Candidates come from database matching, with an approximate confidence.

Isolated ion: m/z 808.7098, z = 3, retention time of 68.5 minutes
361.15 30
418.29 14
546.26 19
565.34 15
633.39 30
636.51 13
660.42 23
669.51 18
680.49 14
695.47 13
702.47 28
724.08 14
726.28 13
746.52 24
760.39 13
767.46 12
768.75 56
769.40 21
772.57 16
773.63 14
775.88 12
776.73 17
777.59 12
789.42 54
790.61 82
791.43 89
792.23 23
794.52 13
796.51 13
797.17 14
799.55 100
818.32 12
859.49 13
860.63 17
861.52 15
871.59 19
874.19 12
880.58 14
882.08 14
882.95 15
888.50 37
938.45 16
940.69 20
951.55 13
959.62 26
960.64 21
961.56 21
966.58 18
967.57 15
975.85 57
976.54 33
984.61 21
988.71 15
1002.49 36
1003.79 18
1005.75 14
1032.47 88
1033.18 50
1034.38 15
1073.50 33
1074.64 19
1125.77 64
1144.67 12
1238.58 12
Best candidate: ATYNTGSVDEAEVQAVEDAIN(+0.98)AR, fairly high, 85%
Elemental formula: C100H158N28O42; Bond coverage: 12 of 22; Protein: Putative aldouronate transport system substrate-binding protein (SAMN02745229_03502, A0A1M6DBY3); Position in protein: 64-86; Protein's organism: Butyrivibrio fibrisolvens
Ion assignments: b_20^2 1032.47, b_22^2 1125.77, b_19^2 975.85, b_15^2 768.75, y_7 789.42, y_8 888.50, y_3 361.15, y_9 959.62, y_6 660.42, b_18^2 940.69, b_13^2 669.51, b_17^2 882.95, b_8 794.52, b_7 695.47, b_12 1238.58

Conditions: Conditions of this sample: medium: YCFA medium. For digestion, trypsin was used. MS/MS fragmentation: CID. MS2 resolution: low (0.5 m/z tolerance).